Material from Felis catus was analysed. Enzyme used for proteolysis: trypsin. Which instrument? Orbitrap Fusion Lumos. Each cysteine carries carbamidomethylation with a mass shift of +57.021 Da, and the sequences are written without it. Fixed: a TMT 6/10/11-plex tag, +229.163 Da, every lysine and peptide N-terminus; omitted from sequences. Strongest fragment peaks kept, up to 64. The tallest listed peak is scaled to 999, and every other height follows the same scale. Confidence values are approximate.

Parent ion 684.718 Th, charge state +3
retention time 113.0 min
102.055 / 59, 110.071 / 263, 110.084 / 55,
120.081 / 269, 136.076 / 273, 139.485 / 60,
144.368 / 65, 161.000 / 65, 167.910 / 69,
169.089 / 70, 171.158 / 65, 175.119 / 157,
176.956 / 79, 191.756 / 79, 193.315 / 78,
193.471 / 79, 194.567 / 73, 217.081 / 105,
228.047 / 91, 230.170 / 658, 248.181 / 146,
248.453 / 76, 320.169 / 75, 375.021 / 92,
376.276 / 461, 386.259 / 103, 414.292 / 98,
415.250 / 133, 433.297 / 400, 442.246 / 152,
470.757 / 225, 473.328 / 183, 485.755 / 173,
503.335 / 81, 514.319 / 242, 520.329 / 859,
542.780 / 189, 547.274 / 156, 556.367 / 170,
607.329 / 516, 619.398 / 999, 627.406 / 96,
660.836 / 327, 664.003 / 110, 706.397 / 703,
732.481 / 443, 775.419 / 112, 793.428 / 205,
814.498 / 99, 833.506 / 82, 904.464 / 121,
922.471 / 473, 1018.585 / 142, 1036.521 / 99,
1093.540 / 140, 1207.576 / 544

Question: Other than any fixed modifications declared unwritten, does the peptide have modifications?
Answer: Modifications to report: none.

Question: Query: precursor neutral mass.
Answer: 2051.132 Da, calculated as (m/z − 1.00728) × 3.

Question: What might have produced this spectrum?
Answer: TFEVSENGNLIVSGK
Confidence: 99%
Also possible: -

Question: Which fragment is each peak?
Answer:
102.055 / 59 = Imm-E, 110.071 / 263 = unassigned, 110.084 / 55 = unassigned,
120.081 / 269 = Imm-F, 136.076 / 273 = unassigned, 139.485 / 60 = unassigned,
144.368 / 65 = unassigned, 161.000 / 65 = unassigned, 167.910 / 69 = unassigned,
169.089 / 70 = unassigned, 171.158 / 65 = unassigned, 175.119 / 157 = unassigned,
176.956 / 79 = unassigned, 191.756 / 79 = unassigned, 193.315 / 78 = unassigned,
193.471 / 79 = unassigned, 194.567 / 73 = unassigned, 217.081 / 105 = int. SE,
228.047 / 91 = unassigned, 230.170 / 658 = whole tag, 248.181 / 146 = unassigned,
248.453 / 76 = unassigned, 320.169 / 75 = unassigned, 375.021 / 92 = unassigned,
376.276 / 461 = y1, 386.259 / 103 = unassigned, 414.292 / 98 = unassigned,
415.250 / 133 = unassigned, 433.297 / 400 = y2, 442.246 / 152 = unassigned,
470.757 / 225 = unassigned, 473.328 / 183 = unassigned, 485.755 / 173 = unassigned,
503.335 / 81 = unassigned, 514.319 / 242 = unassigned, 520.329 / 859 = y3,
542.780 / 189 = unassigned, 547.274 / 156 = unassigned, 556.367 / 170 = unassigned,
607.329 / 516 = b3, 619.398 / 999 = y4, 627.406 / 96 = unassigned,
660.836 / 327 = unassigned, 664.003 / 110 = unassigned, 706.397 / 703 = b4,
732.481 / 443 = y5, 775.419 / 112 = b5-18, 793.428 / 205 = b5,
814.498 / 99 = unassigned, 833.506 / 82 = unassigned, 904.464 / 121 = b6-18,
922.471 / 473 = b6, 1018.585 / 142 = unassigned, 1036.521 / 99 = b7,
1093.540 / 140 = b8, 1207.576 / 544 = b9

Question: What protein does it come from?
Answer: Fatty acid synthase (FASN, A0ABI7YDG3), residues 1097 to 1111.

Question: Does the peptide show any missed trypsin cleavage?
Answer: Zero missed sites.

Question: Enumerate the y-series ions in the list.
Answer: y1, y2, y3, y4 and y5.

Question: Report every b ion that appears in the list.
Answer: b3, b4, b5, b6, b7, b8 and b9.